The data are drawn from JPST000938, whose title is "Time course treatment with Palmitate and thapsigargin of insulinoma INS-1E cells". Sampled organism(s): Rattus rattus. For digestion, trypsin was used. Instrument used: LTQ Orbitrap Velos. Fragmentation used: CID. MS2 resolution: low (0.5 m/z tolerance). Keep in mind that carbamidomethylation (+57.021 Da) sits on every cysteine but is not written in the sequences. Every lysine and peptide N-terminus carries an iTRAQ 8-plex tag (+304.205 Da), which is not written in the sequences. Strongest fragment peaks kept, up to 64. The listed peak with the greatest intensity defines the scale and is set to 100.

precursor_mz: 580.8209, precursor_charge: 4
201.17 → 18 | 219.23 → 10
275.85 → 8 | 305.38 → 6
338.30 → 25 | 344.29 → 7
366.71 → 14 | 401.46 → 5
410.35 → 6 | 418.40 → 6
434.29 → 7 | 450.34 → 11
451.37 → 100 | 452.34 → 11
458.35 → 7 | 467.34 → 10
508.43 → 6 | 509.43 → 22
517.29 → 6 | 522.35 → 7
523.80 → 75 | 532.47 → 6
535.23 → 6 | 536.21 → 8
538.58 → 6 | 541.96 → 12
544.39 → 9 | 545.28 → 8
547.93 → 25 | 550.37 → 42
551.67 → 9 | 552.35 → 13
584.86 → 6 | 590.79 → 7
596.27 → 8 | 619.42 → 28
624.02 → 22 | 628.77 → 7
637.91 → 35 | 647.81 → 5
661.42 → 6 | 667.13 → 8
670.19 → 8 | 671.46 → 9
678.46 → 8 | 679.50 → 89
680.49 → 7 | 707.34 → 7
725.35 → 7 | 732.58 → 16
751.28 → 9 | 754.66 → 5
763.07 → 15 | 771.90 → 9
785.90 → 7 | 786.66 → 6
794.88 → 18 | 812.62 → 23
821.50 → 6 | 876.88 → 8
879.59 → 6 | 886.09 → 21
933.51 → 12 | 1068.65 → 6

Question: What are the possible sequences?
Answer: ENALSNLFTM(ox)TVEVK - firm

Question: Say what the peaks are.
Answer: y2^2 (275.85) | b4^2 (366.71) | y1 (451.37) | y1 M+1 (452.34) | b6^2 (467.34) | b7^2 (523.80) | y2-H2O (532.47) | y2 (550.37) | b3 (619.42) | y8^2 (637.91) | b9^2 (647.81) | y3-H2O (661.42) | y3 (679.50) | y3 M+1 (680.49) | b4 (732.58) | y10^2 (751.28) | b11-H2O^2 (763.07) | b11^2 (771.90) | y11^2 (794.88) | b12-H2O^2 (812.62) | b12^2 (821.50) | y5 (879.59) | b13^2 (886.09) | b6 (933.51)

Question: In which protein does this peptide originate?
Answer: Transmembrane protein 87A (Predicted) (Tmem87a, A6HPI7, Rattus norvegicus), residues 236 to 250.